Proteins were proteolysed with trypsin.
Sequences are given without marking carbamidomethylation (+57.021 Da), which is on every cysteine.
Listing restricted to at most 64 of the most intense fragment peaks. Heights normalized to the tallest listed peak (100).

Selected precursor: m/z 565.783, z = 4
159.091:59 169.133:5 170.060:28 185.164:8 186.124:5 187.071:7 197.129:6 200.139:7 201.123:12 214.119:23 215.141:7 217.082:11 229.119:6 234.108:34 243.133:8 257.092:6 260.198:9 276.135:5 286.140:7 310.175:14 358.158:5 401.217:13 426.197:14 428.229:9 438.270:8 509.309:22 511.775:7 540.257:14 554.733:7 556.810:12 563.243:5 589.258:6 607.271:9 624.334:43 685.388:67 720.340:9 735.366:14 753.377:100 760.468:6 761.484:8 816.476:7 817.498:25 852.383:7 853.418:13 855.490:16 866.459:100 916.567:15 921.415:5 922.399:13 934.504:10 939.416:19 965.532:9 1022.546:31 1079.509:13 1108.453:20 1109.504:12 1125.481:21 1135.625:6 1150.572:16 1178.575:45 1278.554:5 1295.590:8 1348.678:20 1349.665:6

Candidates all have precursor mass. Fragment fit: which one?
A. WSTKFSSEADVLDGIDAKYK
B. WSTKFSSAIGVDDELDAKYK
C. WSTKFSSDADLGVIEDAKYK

Choose C, WSTKFSSDADLGVIEDAKYK. Series b and y, matched ions: 6 for A, 5 for B and 14 for C.

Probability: 99%
Interpreted peaks:
159.09	imm. W
187.07	internal-DA
200.14	internal-AK
201.12	internal-DL-28
229.12	internal-DL
243.13	b4-18^2+
286.14	internal-DLG
310.18	y2
358.16	internal-IED
438.27	y3
509.31	y4
511.78	y9^2+
554.73	b10-17^2+
563.24	b10^2+
624.33	y5
720.34	b6-17
735.37	y6-18
753.38	y6
866.46	y7
921.42	b8-18
922.40	b8-17
939.42	b8
965.53	y8
1022.55	y9
1108.45	b10-17
1125.48	b10
1135.63	y10
1278.55	b12-17
1295.59	b12